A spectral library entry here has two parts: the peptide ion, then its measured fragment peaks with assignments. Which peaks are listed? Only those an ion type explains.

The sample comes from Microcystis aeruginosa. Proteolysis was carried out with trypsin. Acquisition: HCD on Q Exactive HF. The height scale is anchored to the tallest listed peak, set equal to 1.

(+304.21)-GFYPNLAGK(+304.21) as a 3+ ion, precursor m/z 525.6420
136.076, int 0.730 (Imm-Y)
305.209, int 0.256 (cleaved tag)
325.187, int 0.136 (internal-PNL)
362.231, int 0.456 (b_1)
451.316, int 0.445 (y_1)
481.305, int 0.468 (a_2)
508.339, int 0.839 (y_2)
509.295, int 0.859 (b_2)
579.374, int 0.376 (y_3)
644.368, int 0.378 (a_3)
672.363, int 1.000 (b_3)
692.458, int 0.076 (y_4)
883.458, int 0.483 (b_5)
How sure: high

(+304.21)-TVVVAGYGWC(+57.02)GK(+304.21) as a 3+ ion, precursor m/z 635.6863
133.043, int 0.190 (Imm-C(cam))
136.076, int 0.745 (Imm-Y)
159.092, int 1.000 (Imm-W)
171.113, int 0.039 (internal-VA)
193.097, int 0.077 (internal-GY-CO)
199.144, int 0.029 (internal-VV)
216.113, int 0.114 (internal-GW-CO)
221.092, int 0.056 (internal-GY)
228.134, int 0.030 (internal-VAG)
244.108, int 0.110 (internal-GW)
278.112, int 0.029 (internal-GYG)
305.209, int 0.107 (cleaved tag)
334.687, int 0.094 (y_3²⁺)
406.257, int 0.194 (b_1)
451.315, int 0.228 (y_1)
477.330, int 0.052 (a_2)
487.315, int 0.132 (b_2-H2O)
505.325, int 0.465 (b_2)
508.336, int 0.464 (y_2)
576.399, int 0.105 (a_3)
604.393, int 0.706 (b_3)
668.366, int 0.355 (y_3)
703.462, int 0.306 (b_4)
774.500, int 0.155 (b_5)
831.520, int 0.278 (b_6)
854.441, int 0.056 (y_4)
911.472, int 0.068 (y_5)
966.583, int 0.052 (a_7)
994.587, int 0.060 (b_7)
1051.603, int 0.112 (b_8)
How sure: high

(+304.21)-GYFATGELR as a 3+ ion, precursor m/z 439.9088
102.055, int 0.037 (Imm-E)
136.076, int 1.000 (Imm-Y)
158.092, int 0.074 (y_1-NH3)
175.119, int 0.244 (y_1)
271.176, int 0.065 (y_2-NH3)
288.203, int 0.305 (y_2)
305.210, int 0.067 (cleaved tag)
314.675, int 0.045 (y_6-H2O²⁺)
362.231, int 0.839 (b_1)
417.245, int 0.040 (y_3)
474.268, int 0.077 (y_4)
497.299, int 0.343 (a_2)
525.295, int 0.215 (b_2)
575.315, int 0.036 (y_5)
628.342, int 0.279 (y_6-H2O)
775.410, int 0.080 (y_7-H2O)
How sure: high

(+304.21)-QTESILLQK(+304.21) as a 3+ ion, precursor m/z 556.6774
101.071, int 0.155 (Imm-Q)
102.055, int 0.138 (Imm-E)
305.209, int 0.285 (cleaved tag)
433.267, int 0.616 (b_1)
451.315, int 1.000 (y_1)
516.304, int 0.070 (b_2-H2O)
534.312, int 0.116 (b_2)
561.360, int 0.146 (y_2-H2O)
562.347, int 0.491 (y_2-NH3)
579.372, int 0.265 (y_2)
663.357, int 0.308 (b_3)
692.458, int 0.235 (y_3)
732.379, int 0.689 (b_4-H2O)
750.388, int 0.726 (b_4)
835.476, int 0.139 (a_5)
845.462, int 0.287 (b_5-H2O)
863.473, int 0.493 (b_5)
976.559, int 0.178 (b_6)
How sure: high